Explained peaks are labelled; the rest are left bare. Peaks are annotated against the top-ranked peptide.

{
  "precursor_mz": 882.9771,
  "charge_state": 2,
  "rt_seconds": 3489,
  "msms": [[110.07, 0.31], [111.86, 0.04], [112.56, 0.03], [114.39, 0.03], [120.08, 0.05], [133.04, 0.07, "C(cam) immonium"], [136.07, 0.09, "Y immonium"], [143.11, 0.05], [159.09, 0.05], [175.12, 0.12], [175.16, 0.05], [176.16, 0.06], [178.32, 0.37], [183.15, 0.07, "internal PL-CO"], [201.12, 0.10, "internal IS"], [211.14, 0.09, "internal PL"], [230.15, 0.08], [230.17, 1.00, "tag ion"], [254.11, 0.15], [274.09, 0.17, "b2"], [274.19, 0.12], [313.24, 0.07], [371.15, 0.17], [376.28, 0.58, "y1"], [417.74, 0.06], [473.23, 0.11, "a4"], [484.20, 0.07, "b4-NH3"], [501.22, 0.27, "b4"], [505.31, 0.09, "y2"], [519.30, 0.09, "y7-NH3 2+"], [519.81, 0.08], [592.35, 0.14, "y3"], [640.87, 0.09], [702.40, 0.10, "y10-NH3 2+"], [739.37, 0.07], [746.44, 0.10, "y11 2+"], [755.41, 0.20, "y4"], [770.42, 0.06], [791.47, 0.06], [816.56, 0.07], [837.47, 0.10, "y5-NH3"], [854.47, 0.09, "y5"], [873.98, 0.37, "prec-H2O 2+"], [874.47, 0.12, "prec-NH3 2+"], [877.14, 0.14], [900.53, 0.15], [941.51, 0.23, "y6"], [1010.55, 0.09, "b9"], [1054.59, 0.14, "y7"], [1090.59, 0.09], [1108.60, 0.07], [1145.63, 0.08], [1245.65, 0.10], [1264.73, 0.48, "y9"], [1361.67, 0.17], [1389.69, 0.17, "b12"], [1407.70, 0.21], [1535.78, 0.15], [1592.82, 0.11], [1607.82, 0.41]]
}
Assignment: [Acetyl]-AC[Carbamidomethyl]ARPLISVYSEK[TMT6plex], probability 0.99
Molecular formula: C75[13C]4H130N19[15N]O23S
Theoretical neutral mass: 1763.9443 Da
Error: -2.6 ppm
Share of listed intensity explained: 57%
Backbone bonds with an ion: 9 of 12
Protein match: Large ribosomal subunit protein uL4 (RPL4, P36578)
Residues: 2-14
Taxon: Homo sapiens
Observed mass: 1763.940 Da

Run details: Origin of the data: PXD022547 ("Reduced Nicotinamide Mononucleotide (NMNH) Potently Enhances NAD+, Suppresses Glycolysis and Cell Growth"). This one is from Homo sapiens. Enzymatic digestion was performed using trypsin. Instrument: Orbitrap Fusion Lumos (fragmentation by HCD).